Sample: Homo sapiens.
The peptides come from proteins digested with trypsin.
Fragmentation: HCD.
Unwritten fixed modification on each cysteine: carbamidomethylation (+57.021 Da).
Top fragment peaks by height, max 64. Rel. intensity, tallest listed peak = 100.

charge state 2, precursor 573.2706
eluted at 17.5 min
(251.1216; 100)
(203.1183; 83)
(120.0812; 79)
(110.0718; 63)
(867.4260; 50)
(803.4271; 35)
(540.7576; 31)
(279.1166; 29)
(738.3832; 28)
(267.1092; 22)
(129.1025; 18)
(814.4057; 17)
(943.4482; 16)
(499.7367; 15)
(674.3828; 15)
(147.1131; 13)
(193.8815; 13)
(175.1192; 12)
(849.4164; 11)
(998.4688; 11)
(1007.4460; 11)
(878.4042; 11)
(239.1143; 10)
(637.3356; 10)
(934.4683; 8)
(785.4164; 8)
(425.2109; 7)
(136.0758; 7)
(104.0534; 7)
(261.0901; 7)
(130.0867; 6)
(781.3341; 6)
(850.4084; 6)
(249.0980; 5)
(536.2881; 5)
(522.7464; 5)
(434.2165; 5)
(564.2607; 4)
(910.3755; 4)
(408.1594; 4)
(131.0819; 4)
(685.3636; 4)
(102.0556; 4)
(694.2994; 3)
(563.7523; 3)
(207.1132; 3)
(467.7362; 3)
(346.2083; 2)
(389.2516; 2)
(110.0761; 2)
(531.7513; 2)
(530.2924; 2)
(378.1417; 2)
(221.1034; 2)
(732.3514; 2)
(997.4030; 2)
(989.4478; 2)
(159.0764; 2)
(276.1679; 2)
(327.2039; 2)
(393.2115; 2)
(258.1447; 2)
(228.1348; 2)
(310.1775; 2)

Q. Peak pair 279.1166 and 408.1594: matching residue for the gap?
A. The peaks are 129.0428 apart, matching glutamate (E) with residue mass 129.0426.

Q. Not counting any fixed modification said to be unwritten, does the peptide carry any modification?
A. Yes. Modification entry: oxidation on M6.

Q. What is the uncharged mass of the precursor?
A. M = (m/z − 1.00728) × 2 = 1144.527 Da.

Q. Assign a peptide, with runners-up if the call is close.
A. FMETTM[Oxidation]NKK
Estimated confidence: secure, 99%
Runners-up: none close

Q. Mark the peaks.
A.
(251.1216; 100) a2
(203.1183; 83) ?
(120.0812; 79) immonium F
(110.0718; 63) ?
(867.4260; 50) y7
(803.4271; 35) y7-CH4SO
(540.7576; 31) ?
(279.1166; 29) b2
(738.3832; 28) y6
(267.1092; 22) ?
(129.1025; 18) y1-H2O
(814.4057; 17) ?
(943.4482; 16) ?
(499.7367; 15) y8++
(674.3828; 15) y6-CH4SO
(147.1131; 13) y1
(193.8815; 13) ?
(175.1192; 12) ?
(849.4164; 11) y7-H2O
(998.4688; 11) y8
(1007.4460; 11) ?
(878.4042; 11) ?
(239.1143; 10) ?
(637.3356; 10) y5
(934.4683; 8) y8-CH4SO
(785.4164; 8) ?
(425.2109; 7) y7-H2O++
(136.0758; 7) ?
(104.0534; 7) immonium M
(261.0901; 7) internal ME
(130.0867; 6) y1-NH3
(781.3341; 6) ?
(850.4084; 6) ?
(249.0980; 5) ?
(536.2881; 5) y4
(522.7464; 5) ?
(434.2165; 5) y7++
(564.2607; 4) p-H2O++
(910.3755; 4) ?
(408.1594; 4) b3
(131.0819; 4) ?
(685.3636; 4) ?
(102.0556; 4) immonium E
(694.2994; 3) ?
(563.7523; 3) ?
(207.1132; 3) ?
(467.7362; 3) y8-CH4SO++
(346.2083; 2) ?
(389.2516; 2) y3
(110.0761; 2) ?
(531.7513; 2) ?
(530.2924; 2) ?
(378.1417; 2) ?
(221.1034; 2) ?
(732.3514; 2) ?
(997.4030; 2) ?
(989.4478; 2) ?
(159.0764; 2) ?
(276.1679; 2) ?
(327.2039; 2) ?
(393.2115; 2) ?
(258.1447; 2) ?
(228.1348; 2) ?
(310.1775; 2) ?

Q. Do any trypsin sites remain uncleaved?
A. Number missed: 1, directly after K8.